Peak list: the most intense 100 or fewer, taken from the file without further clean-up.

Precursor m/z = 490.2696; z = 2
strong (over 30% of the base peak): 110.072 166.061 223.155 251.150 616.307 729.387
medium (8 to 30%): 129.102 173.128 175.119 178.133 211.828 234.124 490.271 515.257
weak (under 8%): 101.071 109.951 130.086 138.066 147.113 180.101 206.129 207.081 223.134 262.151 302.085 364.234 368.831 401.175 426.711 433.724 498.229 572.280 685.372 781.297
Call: LHITPNER (prob. 99%)
PTMs: none
Chemical formula: C42H70N14O13
Precursor error: -0.0 ppm
From protein: Probable hydrolase YhcX (yhcX, P54608)
Precursor neutral mass: 978.525 Da
Assignments: 110.072 (H immonium), 175.119 (y1), 223.155 (a2), 251.150 (b2), 364.234 (b3), 401.175 (y3-NH3), 433.724 (y7^2), 490.271 (prec^2), 498.229 (y4-NH3), 515.257 (y4), 616.307 (y5), 729.387 (y6)

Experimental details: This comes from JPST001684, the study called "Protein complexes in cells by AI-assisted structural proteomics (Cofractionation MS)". The sample derives from Bacillus subtilis subsp. subtilis str. 168. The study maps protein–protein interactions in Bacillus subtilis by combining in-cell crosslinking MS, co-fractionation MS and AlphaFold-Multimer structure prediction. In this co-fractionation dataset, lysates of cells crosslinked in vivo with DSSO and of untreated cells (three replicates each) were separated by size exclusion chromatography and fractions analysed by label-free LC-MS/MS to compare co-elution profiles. Sample conditions: strain: 168. Protein cleavage by trypsin. The measurements were made on Q Exactive.